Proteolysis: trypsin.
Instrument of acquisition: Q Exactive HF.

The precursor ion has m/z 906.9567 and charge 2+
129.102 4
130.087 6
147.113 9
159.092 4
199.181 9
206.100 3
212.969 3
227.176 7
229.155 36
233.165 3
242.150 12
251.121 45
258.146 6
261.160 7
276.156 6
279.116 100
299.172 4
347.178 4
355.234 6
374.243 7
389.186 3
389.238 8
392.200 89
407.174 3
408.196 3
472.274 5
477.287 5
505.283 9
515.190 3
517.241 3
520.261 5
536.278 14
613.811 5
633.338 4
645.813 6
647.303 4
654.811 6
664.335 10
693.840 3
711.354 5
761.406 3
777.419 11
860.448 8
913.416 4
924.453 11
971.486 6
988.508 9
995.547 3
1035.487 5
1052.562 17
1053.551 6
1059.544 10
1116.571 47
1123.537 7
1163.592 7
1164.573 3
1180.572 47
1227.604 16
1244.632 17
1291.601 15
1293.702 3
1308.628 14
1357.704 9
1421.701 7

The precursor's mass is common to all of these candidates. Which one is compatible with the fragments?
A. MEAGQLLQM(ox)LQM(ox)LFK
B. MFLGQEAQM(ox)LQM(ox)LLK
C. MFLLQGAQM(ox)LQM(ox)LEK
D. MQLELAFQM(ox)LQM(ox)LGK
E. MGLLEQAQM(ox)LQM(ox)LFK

It's C: MFLLQGAQM(ox)LQM(ox)LEK.

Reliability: near certain
Annotation: 129.10 is y1-H2O | 130.09 is y1-NH3 | 147.11 is y1 | 199.18 is int. LL-CO | 227.18 is int. LL | 233.17 is int. FL-CO | 242.15 is int. LQ | 251.12 is a2 | 258.15 is y2-H2O | 261.16 is int. FL | 276.16 is y2 | 279.12 is b2 | 299.17 is int. LQG | 355.23 is int. LLQ | 374.24 is int. FLL | 389.19 is int. QM(ox)L | 389.24 is y3 | 392.20 is b3 | 472.27 is y4-CH4SO | 477.29 is a4 | 505.28 is b4 | 517.24 is int. QM(ox)LQ | 536.28 is y4 | 633.34 is b5 | 645.81 is y11-H2O++ | 647.30 is y5-NH3 | 654.81 is y11++ | 664.34 is y5 | 711.35 is y12++ | 761.41 is b7 | 777.42 is y6 | 924.45 is y7 | 988.51 is y8-CH4SO | 1035.49 is y8-NH3 | 1059.54 is y9-CH4SO | 1116.57 is y10-CH4SO | 1123.54 is y9 | 1180.57 is y10 | 1244.63 is y11-CH4SO | 1291.60 is y11-NH3 | 1308.63 is y11 | 1421.70 is y12